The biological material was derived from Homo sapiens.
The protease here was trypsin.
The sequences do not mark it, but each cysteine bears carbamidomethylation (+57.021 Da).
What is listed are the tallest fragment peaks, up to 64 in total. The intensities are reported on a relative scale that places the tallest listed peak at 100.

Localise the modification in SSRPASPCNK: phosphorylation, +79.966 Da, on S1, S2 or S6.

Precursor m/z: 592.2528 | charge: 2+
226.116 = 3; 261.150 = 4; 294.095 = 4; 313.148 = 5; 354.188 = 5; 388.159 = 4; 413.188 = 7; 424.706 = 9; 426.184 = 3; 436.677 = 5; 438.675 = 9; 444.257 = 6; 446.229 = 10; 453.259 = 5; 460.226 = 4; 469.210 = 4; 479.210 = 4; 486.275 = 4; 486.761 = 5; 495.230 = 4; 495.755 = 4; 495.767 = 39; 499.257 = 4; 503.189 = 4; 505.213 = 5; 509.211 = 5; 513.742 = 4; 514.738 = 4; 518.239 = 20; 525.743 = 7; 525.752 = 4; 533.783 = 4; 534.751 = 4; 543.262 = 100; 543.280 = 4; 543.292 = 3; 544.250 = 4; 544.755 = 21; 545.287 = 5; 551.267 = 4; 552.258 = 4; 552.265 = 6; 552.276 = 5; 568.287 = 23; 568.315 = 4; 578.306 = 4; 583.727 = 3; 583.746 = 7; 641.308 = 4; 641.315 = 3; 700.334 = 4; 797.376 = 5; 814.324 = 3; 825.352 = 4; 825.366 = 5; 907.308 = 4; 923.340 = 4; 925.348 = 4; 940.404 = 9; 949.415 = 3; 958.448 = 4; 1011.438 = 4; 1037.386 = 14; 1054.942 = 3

Site = S6; peptide = SSRPAS(+79.97)PCNK. b5 at 499.257 and y8^2 at 505.213 can be matched with the modification on S6, but not with it on S2. S6 fits b5 at 499.257 and y8^2 at 505.213; the alternative, S1, fails to.

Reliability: 0.98
What each peak is: {"413.19": "b8-H3PO4^2", "499.26": "b5", "505.21": "y8^2", "518.24": "y4", "543.26": "precursor-H3PO4^2", "568.29": "b6-H3PO4", "583.75": "precursor-NH3^2", "825.37": "b8-H3PO4", "923.34": "b8", "1037.39": "b9"}